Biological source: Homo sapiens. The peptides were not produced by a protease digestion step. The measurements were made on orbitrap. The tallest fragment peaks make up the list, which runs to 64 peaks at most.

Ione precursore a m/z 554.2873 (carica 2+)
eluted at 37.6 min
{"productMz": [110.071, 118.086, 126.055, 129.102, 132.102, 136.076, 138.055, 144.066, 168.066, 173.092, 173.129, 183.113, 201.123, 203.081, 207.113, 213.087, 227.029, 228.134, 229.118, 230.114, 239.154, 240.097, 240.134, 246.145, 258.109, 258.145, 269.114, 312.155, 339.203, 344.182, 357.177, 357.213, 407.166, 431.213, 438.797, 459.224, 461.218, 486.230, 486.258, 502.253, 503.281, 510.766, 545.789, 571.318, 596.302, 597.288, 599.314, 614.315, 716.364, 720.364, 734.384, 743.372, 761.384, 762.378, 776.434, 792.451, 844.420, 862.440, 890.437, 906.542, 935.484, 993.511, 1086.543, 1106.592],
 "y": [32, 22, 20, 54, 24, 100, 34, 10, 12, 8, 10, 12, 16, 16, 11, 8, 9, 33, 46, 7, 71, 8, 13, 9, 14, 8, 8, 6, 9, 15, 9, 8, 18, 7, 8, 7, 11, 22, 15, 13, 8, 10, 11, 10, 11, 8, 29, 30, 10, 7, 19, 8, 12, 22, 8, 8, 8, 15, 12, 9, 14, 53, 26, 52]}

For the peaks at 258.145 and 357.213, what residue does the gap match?
The gap equals 99.068 and corresponds to valine (V), which has a residue mass of 99.068.

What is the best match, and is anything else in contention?
KEVEQFTQV
Conf.: very high

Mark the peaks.
- 118.086: y_1
- 246.145: y_2
- 258.145: b_2
- 357.213: b_3
- 486.258: b_4
- 614.315: b_5
- 761.384: b_6
- 228.134: y_2-H2O
- 229.118: y_2-NH3
- 240.134: b_2-H2O
- 339.203: b_3-H2O
- 596.302: b_5-H2O
- 597.288: b_5-NH3
- 743.372: b_6-H2O
- 844.420: b_7-H2O

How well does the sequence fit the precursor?
From the calculated m/z, 554.2877, an error of -0.7 ppm follows.

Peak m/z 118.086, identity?
m/z 118.086 is due to y_1, that is, the last residue (V), charge 1+.

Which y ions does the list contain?
y1 and y2.

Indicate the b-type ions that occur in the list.
b2, b3, b4, b5 and b6.